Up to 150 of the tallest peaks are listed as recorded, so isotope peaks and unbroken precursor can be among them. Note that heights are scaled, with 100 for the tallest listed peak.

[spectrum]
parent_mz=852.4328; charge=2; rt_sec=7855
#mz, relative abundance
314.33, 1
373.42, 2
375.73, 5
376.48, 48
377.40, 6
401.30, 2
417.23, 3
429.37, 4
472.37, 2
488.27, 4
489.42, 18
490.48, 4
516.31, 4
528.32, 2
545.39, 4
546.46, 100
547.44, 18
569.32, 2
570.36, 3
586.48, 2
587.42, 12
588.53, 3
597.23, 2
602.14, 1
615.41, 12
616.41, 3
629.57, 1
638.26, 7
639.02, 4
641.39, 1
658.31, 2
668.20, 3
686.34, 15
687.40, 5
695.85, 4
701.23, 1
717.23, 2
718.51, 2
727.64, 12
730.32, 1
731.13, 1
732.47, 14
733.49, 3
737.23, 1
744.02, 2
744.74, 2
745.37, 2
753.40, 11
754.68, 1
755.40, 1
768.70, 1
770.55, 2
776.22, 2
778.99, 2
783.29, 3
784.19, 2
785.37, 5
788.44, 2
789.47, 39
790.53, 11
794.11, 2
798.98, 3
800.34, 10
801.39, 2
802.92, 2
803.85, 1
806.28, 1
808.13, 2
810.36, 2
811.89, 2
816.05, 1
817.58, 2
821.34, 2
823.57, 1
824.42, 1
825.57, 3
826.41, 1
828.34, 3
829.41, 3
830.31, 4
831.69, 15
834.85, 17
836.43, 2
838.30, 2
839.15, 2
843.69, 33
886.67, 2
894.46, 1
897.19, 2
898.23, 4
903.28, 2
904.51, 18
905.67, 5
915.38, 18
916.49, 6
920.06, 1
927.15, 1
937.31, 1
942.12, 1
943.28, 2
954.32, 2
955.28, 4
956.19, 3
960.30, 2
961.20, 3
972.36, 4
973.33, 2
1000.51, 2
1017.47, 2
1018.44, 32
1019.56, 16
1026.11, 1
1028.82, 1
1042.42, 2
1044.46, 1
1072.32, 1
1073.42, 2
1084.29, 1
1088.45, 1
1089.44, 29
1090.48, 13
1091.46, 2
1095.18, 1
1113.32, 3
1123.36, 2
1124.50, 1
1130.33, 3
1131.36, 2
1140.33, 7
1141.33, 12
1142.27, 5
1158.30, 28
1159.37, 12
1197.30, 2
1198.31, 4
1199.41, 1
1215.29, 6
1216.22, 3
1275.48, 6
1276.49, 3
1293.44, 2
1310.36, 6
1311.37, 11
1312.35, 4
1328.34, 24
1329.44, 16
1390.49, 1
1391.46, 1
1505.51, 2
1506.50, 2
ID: VVDDWANDGWGLK(+229.16), secure
PTMs: a TMT 6/10/11-plex tag on K13
Formula: C75[13C]4H115N18[15N]O23
Calculated monoisotopic mass: 1702.8518 Da
Precursor mass error: -0.4 ppm
Cleavages seen: 10 of 12
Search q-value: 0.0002
From protein: Calnexin (Canx, P35564)
Assigned peaks: 376.48 = y1, 377.40 = y1 M+1, 429.37 = b4, 489.42 = y2, 490.48 = y2 M+1, 546.46 = y3, 547.44 = y3 M+1, 587.42 = a5, 615.41 = b5, 616.41 = b5 M+1, 668.20 = b6-H2O, 686.34 = b6, 687.40 = b6 M+1, 732.47 = y4, 733.49 = y4 M+1, 753.40 = y11^2, 783.29 = b7-NH3, 789.47 = y5, 790.53 = y5 M+1, 800.34 = b7, 801.39 = b7 M+1, 843.69 = parent-H2O^2, 904.51 = y6, 905.67 = y6 M+1, 915.38 = b8, 916.49 = b8 M+1, 954.32 = b9-H2O, 972.36 = b9, 973.33 = b9 M+1, 1000.51 = y7-H2O, 1018.44 = y7, 1019.56 = y7 M+1, 1089.44 = y8, 1090.48 = y8 M+1, 1140.33 = b10-H2O, 1141.33 = b10-NH3, 1142.27 = b10-NH3 M+1, 1158.30 = b10, 1159.37 = b10 M+1

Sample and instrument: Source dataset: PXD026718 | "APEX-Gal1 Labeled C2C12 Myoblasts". Origin (species): Mus musculus. Digest: trypsin. The spectra come from Orbitrap Fusion, and fragmentation was by CID. Low-resolution MS/MS; allow 0.5 m/z on fragment masses.